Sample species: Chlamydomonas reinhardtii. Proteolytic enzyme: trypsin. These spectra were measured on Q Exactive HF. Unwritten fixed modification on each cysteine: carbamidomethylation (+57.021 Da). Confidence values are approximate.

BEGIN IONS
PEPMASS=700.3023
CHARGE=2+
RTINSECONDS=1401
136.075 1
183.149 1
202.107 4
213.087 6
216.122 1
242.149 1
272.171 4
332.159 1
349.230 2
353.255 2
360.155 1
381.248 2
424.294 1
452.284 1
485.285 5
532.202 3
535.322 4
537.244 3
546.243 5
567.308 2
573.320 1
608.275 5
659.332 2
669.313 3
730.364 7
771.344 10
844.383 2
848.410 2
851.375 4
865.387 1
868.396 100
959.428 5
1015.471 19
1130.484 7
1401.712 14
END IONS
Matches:
1. GDPDFPYATCTR (99%)
Mods: only the fixed ones | Formula: C60H86N16O21S | Theoretical neutral mass: 1398.5874 Da | Cleavages seen: 6 of 11 | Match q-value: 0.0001 | Precursor neutral mass: 1398.590 Da
What each peak is: 136.075: imm(Y) | 213.087: DP internal | 332.159: PYA internal | 360.155: PDF internal | 532.202: b_5 | 537.244: y_4 | 608.275: y_5 | 771.344: y_6 | 851.375: y_7-NH3 | 868.396: y_7 | 1015.471: y_8 | 1130.484: y_9